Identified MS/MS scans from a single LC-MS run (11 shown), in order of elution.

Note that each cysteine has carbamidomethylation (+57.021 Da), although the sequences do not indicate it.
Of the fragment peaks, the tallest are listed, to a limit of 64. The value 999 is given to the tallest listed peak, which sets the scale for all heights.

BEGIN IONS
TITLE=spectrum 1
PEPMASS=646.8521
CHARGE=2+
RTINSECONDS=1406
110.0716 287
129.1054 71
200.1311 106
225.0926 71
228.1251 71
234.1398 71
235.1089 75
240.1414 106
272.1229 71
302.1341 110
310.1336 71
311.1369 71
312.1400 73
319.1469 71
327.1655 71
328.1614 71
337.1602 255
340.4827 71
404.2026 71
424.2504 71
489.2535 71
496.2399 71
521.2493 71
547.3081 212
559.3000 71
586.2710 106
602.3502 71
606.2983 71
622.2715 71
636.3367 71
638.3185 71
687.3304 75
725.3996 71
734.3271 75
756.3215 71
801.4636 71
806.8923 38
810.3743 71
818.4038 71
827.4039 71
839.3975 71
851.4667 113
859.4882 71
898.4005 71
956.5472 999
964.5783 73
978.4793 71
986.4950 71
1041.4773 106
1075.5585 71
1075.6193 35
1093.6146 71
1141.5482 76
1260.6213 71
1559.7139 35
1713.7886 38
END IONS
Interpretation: AQHPSLGIGDVAK
Posterior probability: 99%
Identified fragments: immonium H = 110.0716 | int GDV = 272.1229 | b3-H2O = 319.1469 | b3 = 337.1602 | b5 = 521.2493 | y11++ = 547.3081 | y6 = 602.3502 | y9 = 859.4882 | y10 = 956.5472 | b11 = 1075.5585 | y11 = 1093.6146

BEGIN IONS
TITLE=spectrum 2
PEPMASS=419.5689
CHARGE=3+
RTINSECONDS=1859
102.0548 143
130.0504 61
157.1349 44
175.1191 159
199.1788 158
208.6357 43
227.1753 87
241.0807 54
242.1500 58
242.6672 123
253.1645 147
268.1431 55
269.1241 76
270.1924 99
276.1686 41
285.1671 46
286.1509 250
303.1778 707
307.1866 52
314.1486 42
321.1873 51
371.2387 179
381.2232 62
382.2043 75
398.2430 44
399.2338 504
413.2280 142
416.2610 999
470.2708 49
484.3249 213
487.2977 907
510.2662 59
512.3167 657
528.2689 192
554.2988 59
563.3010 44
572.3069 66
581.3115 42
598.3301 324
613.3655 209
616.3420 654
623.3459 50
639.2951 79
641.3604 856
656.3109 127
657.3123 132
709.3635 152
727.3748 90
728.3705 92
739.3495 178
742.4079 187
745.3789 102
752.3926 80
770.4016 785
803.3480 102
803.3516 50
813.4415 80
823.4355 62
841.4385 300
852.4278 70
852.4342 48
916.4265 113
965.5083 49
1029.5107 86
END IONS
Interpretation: IRELEEALQR
Posterior probability: 99%
Identified fragments: immonium E = 102.0548 | y1 = 175.1191 | y3++ = 208.6357 | int LQ = 242.1500 | b2-NH3 = 253.1645 | b2 = 270.1924 | y2-H2O = 285.1671 | y2-NH3 = 286.1509 | y2 = 303.1778 | b5++ = 321.1873 | a3 = 371.2387 | b3-H2O = 381.2232 | b3-NH3 = 382.2043 | b3 = 399.2338 | y3 = 416.2610 | y4-NH3 = 470.2708 | a4 = 484.3249 | y4 = 487.2977 | b4 = 512.3167 | y9-H2O++ = 563.3010 | y9++ = 572.3069 | y5-H2O = 598.3301 | a5 = 613.3655 | y5 = 616.3420 | b5-H2O = 623.3459 | b5 = 641.3604 | y6-H2O = 727.3748 | a6 = 742.4079 | y6 = 745.3789 | b6-H2O = 752.3926 | b6 = 770.4016 | a7 = 813.4415 | b7-H2O = 823.4355 | b7 = 841.4385

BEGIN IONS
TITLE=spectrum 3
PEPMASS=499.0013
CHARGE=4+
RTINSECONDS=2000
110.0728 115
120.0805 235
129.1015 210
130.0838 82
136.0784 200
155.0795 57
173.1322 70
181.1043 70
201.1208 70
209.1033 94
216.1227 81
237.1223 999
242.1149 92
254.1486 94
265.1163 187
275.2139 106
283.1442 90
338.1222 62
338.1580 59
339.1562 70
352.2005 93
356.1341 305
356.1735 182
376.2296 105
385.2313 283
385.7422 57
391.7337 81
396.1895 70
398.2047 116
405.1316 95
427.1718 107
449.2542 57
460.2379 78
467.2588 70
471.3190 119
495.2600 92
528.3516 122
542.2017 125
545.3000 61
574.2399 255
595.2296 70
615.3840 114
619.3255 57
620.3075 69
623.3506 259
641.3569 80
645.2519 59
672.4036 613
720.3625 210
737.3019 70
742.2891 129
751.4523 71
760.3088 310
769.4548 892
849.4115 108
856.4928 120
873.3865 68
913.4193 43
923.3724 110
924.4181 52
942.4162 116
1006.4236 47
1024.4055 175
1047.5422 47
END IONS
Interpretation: TYFSHWSDLSPGSGPVKK
Posterior probability: 90%
Identified fragments: immonium H = 110.0728 | immonium F = 120.0805 | y1-H2O = 129.1015 | y1-NH3 = 130.0838 | immonium Y = 136.0784 | int PG = 155.0795 | a2 = 237.1223 | int SPG = 242.1149 | int GPV = 254.1486 | b2 = 265.1163 | y8-H2O++ = 376.2296 | y8++ = 385.2313 | int PGSGP = 396.1895 | y5 = 528.3516 | y6 = 615.3840 | y7 = 672.4036 | y8-H2O = 751.4523 | y8 = 769.4548 | y9 = 856.4928 | b8-H2O = 1006.4236 | b8 = 1024.4055

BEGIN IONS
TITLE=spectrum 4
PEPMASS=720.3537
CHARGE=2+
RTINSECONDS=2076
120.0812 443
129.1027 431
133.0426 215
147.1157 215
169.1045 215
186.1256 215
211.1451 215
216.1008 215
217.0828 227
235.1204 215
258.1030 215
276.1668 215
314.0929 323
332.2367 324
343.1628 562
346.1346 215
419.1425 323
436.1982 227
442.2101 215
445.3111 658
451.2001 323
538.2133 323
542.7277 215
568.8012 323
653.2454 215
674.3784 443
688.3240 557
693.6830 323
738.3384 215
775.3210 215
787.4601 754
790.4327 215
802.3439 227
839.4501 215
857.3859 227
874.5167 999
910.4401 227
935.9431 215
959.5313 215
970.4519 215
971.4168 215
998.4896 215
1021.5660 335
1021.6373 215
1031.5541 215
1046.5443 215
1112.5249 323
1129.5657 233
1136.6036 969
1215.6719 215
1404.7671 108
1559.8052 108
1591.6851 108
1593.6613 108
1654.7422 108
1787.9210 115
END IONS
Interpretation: SDTDFSINDLKGK
Posterior probability: 98%
Identified fragments: immonium F = 120.0812 | y1-H2O = 129.1027 | y1 = 147.1157 | y2-H2O = 186.1256 | int IND = 343.1628 | b4 = 419.1425 | y4 = 445.3111 | y10++ = 568.8012 | b6 = 653.2454 | y6 = 674.3784 | y7 = 787.4601 | y8 = 874.5167 | y9 = 1021.5660 | y10 = 1136.6036

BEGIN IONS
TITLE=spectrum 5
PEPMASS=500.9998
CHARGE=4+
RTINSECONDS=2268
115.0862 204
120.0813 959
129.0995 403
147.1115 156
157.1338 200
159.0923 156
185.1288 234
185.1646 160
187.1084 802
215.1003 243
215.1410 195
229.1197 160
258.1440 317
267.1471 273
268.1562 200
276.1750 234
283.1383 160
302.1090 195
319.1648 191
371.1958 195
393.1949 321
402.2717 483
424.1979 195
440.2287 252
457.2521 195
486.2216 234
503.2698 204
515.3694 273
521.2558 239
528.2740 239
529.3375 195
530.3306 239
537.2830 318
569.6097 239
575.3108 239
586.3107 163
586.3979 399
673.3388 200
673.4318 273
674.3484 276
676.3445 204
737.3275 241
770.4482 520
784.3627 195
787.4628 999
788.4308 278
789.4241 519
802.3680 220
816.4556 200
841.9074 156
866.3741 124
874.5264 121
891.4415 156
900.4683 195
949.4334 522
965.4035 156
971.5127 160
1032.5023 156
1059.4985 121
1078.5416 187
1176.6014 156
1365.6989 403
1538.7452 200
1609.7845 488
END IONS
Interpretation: LAADDFKVKFESEQAM(ox)R
Posterior probability: 99%
Identified fragments: immonium F = 120.0813 | a2 = 157.1338 | b2 = 185.1288 | b4 = 371.1958 | y3 = 393.1949 | y4-CH4SO = 457.2521 | b5 = 486.2216 | y4 = 521.2558 | b12++ = 676.3445 | y6 = 737.3275 | y7 = 866.3741 | b9-NH3 = 971.5127 | y10-CH4SO = 1176.6014

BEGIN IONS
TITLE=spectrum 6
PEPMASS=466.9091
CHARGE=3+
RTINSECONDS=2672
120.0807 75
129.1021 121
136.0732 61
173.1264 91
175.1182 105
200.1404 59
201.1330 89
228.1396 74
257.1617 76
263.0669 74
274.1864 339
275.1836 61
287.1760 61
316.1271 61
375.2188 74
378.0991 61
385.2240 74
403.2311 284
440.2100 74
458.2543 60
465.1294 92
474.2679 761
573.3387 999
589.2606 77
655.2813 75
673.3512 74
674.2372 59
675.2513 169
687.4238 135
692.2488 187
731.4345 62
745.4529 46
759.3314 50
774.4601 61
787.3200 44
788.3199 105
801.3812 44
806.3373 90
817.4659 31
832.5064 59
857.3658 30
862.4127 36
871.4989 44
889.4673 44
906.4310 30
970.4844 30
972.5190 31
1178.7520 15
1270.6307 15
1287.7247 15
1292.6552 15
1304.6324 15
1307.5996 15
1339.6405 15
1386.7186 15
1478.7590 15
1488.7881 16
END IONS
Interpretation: KAISTSSSYAEVR
Posterior probability: 90%
Identified fragments: immonium Y = 136.0732 | y1 = 175.1182 | b2 = 200.1404 | y2-NH3 = 257.1617 | y2 = 274.1864 | y3-H2O = 385.2240 | y3 = 403.2311 | y4 = 474.2679 | y12 = 1270.6307

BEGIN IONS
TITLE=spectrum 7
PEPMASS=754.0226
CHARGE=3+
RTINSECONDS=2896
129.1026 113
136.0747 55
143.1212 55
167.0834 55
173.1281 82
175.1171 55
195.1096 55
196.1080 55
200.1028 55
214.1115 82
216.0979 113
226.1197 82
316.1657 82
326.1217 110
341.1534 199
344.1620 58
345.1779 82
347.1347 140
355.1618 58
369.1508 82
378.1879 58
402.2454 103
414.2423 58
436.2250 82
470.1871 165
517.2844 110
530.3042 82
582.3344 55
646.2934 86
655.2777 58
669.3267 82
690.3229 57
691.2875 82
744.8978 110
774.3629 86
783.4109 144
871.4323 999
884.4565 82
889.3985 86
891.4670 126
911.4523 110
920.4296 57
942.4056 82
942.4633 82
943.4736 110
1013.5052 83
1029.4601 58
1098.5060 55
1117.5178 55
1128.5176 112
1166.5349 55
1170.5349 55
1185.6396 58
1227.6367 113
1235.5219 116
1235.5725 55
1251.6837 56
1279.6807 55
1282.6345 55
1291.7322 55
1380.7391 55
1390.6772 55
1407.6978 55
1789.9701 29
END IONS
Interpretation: SQMTGSVNVEVDAAPQEDLNR
Posterior probability: 90%
Identified fragments: y1 = 175.1171 | b2 = 216.0979 | int TGSV = 345.1779 | b3 = 347.1347 | int PQE = 355.1618 | y3 = 402.2454 | y7++ = 436.2250 | int PQED = 470.1871 | y6 = 774.3629 | y7 = 871.4323 | y8 = 942.4633 | y9 = 1013.5052 | y10 = 1128.5176

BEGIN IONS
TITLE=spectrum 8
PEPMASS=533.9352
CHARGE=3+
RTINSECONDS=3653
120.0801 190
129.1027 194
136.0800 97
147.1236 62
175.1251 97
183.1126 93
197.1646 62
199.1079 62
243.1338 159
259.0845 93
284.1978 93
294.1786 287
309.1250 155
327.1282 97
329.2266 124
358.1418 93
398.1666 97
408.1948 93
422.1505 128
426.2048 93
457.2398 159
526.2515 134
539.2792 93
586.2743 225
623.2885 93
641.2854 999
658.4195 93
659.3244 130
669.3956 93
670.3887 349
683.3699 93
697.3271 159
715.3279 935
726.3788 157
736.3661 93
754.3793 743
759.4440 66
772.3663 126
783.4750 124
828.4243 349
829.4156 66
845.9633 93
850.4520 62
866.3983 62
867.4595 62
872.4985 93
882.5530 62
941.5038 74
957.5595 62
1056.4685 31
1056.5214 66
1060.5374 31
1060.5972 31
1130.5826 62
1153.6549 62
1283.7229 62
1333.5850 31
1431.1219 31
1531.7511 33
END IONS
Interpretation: ESQAKDIIEEYFK
Posterior probability: 99%
Identified fragments: immonium F = 120.0801 | y1-H2O = 129.1027 | int IE = 243.1338 | y2 = 294.1786 | b3-H2O = 327.1282 | b4-H2O = 398.1666 | y3 = 457.2398 | b5-H2O = 526.2515 | b6-H2O = 641.2854 | y5-H2O = 697.3271 | y5 = 715.3279 | b7-H2O = 754.3793 | y6 = 828.4243 | b8-H2O = 867.4595 | y7 = 941.5038 | y8 = 1056.5214

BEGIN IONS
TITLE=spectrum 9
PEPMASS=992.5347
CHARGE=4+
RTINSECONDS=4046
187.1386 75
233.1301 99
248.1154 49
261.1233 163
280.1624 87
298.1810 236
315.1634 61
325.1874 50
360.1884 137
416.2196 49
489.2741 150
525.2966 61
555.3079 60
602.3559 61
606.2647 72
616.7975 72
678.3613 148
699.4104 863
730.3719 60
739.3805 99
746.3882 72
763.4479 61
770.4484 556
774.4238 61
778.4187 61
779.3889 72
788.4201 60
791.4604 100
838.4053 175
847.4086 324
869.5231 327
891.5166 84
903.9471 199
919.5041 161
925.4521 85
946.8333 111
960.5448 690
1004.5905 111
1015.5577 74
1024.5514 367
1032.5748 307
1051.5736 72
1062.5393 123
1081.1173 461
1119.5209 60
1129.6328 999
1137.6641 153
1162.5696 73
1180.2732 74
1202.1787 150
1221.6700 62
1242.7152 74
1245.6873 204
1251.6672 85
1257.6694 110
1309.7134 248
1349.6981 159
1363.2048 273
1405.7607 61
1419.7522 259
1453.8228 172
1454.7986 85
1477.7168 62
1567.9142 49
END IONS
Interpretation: ITTLGSSHGVHSTVQSEILQPVQNPNLPYVAPISGGLR
Posterior probability: 90%
Identified fragments: int PY-CO = 233.1301 | int PY = 261.1233 | b3-H2O = 298.1810 | int VQS = 315.1634 | int QPV = 325.1874 | int PYV = 360.1884 | y5 = 489.2741 | b6-H2O = 555.3079 | y6 = 602.3559 | y7 = 699.4104 | y8 = 770.4484 | y9 = 869.5231 | b27+++ = 946.8333 | y10-NH3 = 1015.5577 | y10 = 1032.5748 | y11 = 1129.6328 | y34+++ = 1180.2732 | y12 = 1242.7152 | y36+++ = 1251.6672 | b24++ = 1257.6694 | b26++ = 1363.2048 | b27++ = 1419.7522 | y14 = 1453.8228

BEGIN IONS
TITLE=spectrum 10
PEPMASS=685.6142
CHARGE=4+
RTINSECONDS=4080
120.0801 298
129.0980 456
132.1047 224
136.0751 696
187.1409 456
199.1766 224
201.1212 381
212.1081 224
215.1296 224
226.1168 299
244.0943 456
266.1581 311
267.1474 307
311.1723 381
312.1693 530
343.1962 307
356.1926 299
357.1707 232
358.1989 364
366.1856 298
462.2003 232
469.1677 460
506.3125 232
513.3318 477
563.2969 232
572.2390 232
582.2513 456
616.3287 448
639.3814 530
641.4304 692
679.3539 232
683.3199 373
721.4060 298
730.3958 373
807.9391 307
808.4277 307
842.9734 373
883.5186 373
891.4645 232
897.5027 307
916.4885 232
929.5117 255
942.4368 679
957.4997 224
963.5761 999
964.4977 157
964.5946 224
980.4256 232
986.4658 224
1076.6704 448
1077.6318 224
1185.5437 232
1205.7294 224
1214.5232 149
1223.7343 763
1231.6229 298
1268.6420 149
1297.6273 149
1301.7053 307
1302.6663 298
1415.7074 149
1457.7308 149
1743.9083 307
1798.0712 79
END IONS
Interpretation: TLQENNLEINEAFFLGGAHKGPVLK
Posterior probability: 90%
Identified fragments: immonium F = 120.0801 | a2 = 187.1409 | b3 = 343.1962 | y5 = 513.3318 | y6 = 641.4304 | y14++ = 721.4060 | y16++ = 842.9734 | b8 = 942.4368 | y10 = 963.5761 | y11 = 1076.6704 | y12 = 1223.7343 | b23-H2O++ = 1231.6229

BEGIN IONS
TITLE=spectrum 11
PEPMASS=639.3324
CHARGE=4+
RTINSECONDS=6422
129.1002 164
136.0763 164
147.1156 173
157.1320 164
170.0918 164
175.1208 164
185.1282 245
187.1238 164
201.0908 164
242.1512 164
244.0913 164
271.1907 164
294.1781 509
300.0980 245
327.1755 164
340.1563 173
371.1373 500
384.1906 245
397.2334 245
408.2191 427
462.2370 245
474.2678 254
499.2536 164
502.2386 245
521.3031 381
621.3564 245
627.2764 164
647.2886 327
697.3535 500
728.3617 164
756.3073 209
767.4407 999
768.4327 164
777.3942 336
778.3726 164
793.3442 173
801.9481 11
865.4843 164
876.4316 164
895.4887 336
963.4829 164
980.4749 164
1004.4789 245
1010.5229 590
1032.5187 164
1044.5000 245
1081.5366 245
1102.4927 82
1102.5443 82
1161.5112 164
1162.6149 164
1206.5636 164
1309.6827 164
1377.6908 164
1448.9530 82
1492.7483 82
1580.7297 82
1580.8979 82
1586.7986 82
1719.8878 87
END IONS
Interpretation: EGMALYLQGVVPTNADQFVINFK
Posterior probability: 90%
Identified fragments: y1-H2O = 129.1002 | immonium Y = 136.0763 | int AL-CO = 157.1320 | int AL = 185.1282 | int DQ = 244.0913 | y2 = 294.1781 | b3-H2O = 300.0980 | b4-H2O = 371.1373 | y3 = 408.2191 | int FVIN = 474.2678 | y4 = 521.3031 | b6-H2O = 647.2886 | y12++ = 697.3535 | y6 = 767.4407 | b7 = 778.3726 | y7 = 895.4887 | y8 = 1010.5229 | b10-H2O = 1044.5000 | y13 = 1492.7483

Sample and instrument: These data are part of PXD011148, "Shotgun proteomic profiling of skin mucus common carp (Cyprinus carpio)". The origin of the sample is Cyprinus carpio. The study examines how common carp skin mucus proteins change after exposure to the ciliate parasite Ichthyophthirius multifiliis. Fish were exposed by cohabitation with naturally infected gourami, and their skin mucus was sampled at 1 and 9 days post-exposure, alongside non-exposed controls (3 fish per group). Sample details: material: skin mucus; treatment: Ichthyophthirius multifiliis exposure by cohabitation; time: 1 day post-exposure; group: exposed 1 day. Digestion of the proteins employed trypsin. The measurements were made on TripleTOF 5600.